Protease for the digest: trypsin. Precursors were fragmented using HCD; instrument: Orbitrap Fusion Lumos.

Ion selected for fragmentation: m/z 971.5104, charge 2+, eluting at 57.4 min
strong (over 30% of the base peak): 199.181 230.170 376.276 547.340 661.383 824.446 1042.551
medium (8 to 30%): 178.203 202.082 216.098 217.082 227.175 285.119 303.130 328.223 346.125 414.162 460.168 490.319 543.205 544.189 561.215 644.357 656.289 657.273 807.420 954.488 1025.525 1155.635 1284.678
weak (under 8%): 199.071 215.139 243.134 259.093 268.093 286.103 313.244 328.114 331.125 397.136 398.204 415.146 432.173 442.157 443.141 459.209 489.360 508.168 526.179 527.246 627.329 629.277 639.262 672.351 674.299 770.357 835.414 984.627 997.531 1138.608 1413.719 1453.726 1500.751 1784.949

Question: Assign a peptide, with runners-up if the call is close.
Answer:
#1 LITNSEEIAFYNGNK(+229.16) | confident, 99%

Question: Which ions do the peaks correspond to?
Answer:
376.28: y1 +K(+229.16)
490.32: y2 +N
547.34: y3 +G
661.38: y4 +N
824.45: y5 +Y
1042.55: y7 +AF
1155.64: y8 +I
1284.68: y9 +E
1413.72: y10 +E
1500.75: y11 +S
227.18: b2 +LI
328.22: b3 +T
644.36: y4-NH3
807.42: y5-NH3
1025.53: y7-NH3
1138.61: y8-NH3
770.36: b7-NH3
199.18: a2
199.07: internal SE-H2O
202.08: internal NS
215.14: internal IT
216.10: internal TN
217.08: internal SE
243.13: internal EI
259.09: internal EE
285.12: internal TNS-H2O
303.13: internal TNS
328.11: internal SEE-H2O
331.13: internal NSE
346.13: internal SEE
432.17: internal TNSE
459.21: internal SEEI
460.17: internal NSEE
230.17: intact tag

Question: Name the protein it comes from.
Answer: ATP-binding cassette sub-family D member 3 (Abcd3, P55096), residues 272 to 286.

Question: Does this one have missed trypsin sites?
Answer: It has none.

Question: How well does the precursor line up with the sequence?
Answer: The expected m/z is 971.5096, making the error +0.8 ppm.

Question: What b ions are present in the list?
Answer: b2 and b3.